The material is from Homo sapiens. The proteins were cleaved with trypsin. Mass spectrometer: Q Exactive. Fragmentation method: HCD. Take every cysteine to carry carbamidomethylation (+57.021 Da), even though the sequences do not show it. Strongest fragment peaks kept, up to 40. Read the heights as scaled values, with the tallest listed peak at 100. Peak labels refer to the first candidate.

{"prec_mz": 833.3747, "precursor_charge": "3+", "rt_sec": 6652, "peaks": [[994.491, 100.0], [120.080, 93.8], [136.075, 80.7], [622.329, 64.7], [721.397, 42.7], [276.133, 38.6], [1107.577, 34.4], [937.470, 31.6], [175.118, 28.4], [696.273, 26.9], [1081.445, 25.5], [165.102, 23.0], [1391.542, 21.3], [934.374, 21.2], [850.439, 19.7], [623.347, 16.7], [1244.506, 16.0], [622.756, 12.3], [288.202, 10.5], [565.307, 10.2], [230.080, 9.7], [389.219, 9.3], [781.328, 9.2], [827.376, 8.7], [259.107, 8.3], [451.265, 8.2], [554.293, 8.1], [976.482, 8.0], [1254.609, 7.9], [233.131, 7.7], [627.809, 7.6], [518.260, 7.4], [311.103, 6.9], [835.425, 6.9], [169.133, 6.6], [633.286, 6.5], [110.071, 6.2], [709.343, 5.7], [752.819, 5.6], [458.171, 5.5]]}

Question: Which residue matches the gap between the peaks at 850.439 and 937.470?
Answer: The gap is 87.031, which matches serine (S), residue mass 87.032.

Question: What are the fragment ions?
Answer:
175.118  y(1) +R
288.202  y(2) +L
451.265  y(3) +Y
565.307  y(4) +N
622.329  y(5) +G
721.397  y(6) +V
850.439  y(7) +E
937.470  y(8) +S
994.491  y(9) +G
1107.577  y(10) +I
554.293  y(10)²⁺
1254.609  y(11) +M[+15.9949]
627.809  y(11)²⁺
709.343  y(12)²⁺ +Y
276.133  b(2) +FQ
389.219  b(3) +L
518.260  b(4) +E
633.286  b(5) +D
934.374  b(8) +DGE
1081.445  b(9) +F
1244.506  b(10) +Y
1391.542  b(11) +M[+15.9949]
976.482  y(9)-H2O
259.107  b(2)-NH3
827.376  parent-H2O³⁺
311.103  YM[+15.9949] internal
458.171  FYM[+15.9949] internal
120.080  immonium F
136.075  immonium Y

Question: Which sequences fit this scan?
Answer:
1. FQLEDDGEFYM[+15.9949]IGSEVGNYLR [secure]

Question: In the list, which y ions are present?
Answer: y1, y2, y3, y4, y5, y6, y7, y8, y9, y10, y11 and y12.

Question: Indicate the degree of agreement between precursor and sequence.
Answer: The theoretical value, m/z 833.3775, yields a relative error of -3.4 ppm.

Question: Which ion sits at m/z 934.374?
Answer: The signal at m/z 934.374 corresponds to b(8), namely the first 8 residues (FQLEDDGE), charge 1+.